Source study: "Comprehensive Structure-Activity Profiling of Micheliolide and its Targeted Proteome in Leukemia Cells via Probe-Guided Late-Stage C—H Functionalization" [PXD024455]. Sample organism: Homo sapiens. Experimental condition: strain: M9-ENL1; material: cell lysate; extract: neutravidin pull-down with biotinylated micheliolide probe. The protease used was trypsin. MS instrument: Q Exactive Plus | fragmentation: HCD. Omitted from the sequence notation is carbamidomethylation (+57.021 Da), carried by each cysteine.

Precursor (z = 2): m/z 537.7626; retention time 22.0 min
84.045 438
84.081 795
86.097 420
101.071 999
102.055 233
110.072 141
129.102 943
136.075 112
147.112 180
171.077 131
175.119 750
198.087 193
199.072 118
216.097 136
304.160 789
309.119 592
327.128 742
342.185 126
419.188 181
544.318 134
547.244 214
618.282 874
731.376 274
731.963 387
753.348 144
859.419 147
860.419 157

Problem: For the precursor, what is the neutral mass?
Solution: 1073.511 Da, obtained as 2 × (m/z − 1.00728).

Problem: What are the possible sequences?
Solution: QSQLAQDER
Confidence: firm
Also possible: nothing close

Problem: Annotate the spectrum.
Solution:
84.045  immonium E-H2O
86.097  immonium L/I
101.071  a1
102.055  immonium E
175.119  y1
198.087  b2-H2O
199.072  b2-NH3
216.097  b2
304.160  y2
327.128  b3-NH3
419.188  y3
547.244  y4
618.282  y5
731.376  y6
753.348  b7-H2O
859.419  y7
860.419  y7 13C

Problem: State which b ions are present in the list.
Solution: b2.

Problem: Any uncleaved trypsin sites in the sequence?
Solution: No missed cleavages.